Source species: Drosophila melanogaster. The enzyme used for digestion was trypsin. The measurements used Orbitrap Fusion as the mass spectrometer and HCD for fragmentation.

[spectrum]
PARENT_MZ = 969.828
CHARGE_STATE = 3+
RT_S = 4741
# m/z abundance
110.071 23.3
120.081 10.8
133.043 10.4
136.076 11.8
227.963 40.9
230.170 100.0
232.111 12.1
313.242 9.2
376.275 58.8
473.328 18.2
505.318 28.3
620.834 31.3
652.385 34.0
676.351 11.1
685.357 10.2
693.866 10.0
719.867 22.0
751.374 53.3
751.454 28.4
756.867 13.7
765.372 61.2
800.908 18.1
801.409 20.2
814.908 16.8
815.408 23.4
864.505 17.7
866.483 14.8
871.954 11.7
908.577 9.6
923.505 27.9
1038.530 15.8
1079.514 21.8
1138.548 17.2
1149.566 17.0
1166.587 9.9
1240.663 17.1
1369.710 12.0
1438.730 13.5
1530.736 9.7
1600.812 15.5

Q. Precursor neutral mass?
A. 2906.462 Da, which is the difference m/z − 1.00728 multiplied by 3.

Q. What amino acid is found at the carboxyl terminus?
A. Lysine, i.e. K.

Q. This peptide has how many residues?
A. It contains 22 residues.

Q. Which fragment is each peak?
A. {"y1": 376.28, "y2": 505.32, "y3": 652.39, "y4": 751.45, "y5": 866.48, "y6": 923.51, "y7": 1038.53, "y8": 1166.59, "b11": 1369.71, "b11^2": 685.36, "b12^2": 765.37, "b13^2": 814.91, "y8-NH3": 1149.57, "b9-NH3": 1138.55, "b11-H2O^2": 676.35, "immonium F": 120.08, "immonium C(cam)": 133.04, "cleaved tag": 230.17, "b13^2 isotope": 815.41}

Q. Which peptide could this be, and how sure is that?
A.
* [TMT6plex]-WERPEGGGGITC[Carbamidomethyl]VLQDGDVFEK[TMT6plex] 99%

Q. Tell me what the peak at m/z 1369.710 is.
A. m/z 1369.710: b11, the first 11 residues (WERPEGGGGIT), charge 1+.